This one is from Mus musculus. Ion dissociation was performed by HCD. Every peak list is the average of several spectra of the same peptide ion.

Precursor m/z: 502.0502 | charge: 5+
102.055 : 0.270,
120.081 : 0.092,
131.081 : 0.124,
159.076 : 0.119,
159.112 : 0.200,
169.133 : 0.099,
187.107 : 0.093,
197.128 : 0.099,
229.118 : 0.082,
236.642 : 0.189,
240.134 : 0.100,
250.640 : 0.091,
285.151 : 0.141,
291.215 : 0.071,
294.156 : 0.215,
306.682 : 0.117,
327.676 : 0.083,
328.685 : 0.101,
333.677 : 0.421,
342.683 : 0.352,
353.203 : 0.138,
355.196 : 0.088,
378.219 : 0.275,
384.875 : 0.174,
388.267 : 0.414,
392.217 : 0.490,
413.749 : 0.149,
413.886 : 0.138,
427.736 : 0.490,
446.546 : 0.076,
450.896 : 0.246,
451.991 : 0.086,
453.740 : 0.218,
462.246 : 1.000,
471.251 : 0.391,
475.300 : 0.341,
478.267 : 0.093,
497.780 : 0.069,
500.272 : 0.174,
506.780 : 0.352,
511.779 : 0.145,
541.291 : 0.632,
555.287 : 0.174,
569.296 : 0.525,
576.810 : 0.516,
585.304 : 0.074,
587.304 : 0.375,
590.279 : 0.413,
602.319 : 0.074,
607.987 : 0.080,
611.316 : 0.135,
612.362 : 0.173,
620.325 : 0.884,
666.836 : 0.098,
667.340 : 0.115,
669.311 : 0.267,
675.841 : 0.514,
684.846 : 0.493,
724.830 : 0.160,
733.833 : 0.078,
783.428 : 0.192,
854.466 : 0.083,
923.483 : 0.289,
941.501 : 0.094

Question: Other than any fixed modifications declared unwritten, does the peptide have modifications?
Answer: Yep: an iTRAQ 4-plex tag on the N-terminus, phosphorylation on S13 and an iTRAQ 4-plex tag on K21.

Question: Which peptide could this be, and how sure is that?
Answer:
#1 [iTRAQ4plex]-HAFSPVASVESAS[Phospho]GETLHSPK[iTRAQ4plex] (0.85)
#2 [iTRAQ4plex]-HAFSPVASVESASGET[Phospho]LHSPK[iTRAQ4plex] (0.10)
Too few site-determining ions to place the modification firmly.

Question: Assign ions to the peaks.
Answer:
102.055 → immonium E
120.081 → immonium F
131.081 → int AS-CO
159.076 → int AS
159.112 → int SV-CO
169.133 → int PV-CO
187.107 → int SV
197.128 → int PV
229.118 → int VE
250.640 → b3++
285.151 → b4-H2O++
291.215 → y1
294.156 → b4++
306.682 → y4++
333.677 → b5-H2O++
342.683 → b5++
353.203 → b2
355.196 → int SPVA
388.267 → y2
392.217 → b6++
413.749 → y6++
427.736 → b7++
446.546 → y11+++
462.246 → b8-H2O++
471.251 → b8++
475.300 → y3
478.267 → y7++
497.780 → y8-H2O++
500.272 → b3
506.780 → y8++
511.779 → b9-H2O++
541.291 → y9-H3PO4++
569.296 → b4-H2O
576.810 → y10-H3PO4++
585.304 → b10++
587.304 → b4
590.279 → y9++
612.362 → y4
620.325 → y11-H3PO4++
669.311 → y11++
684.846 → y12-H3PO4++
724.830 → y12-H2O++
733.833 → y12++
783.428 → b6
854.466 → b7
923.483 → b8-H2O
941.501 → b8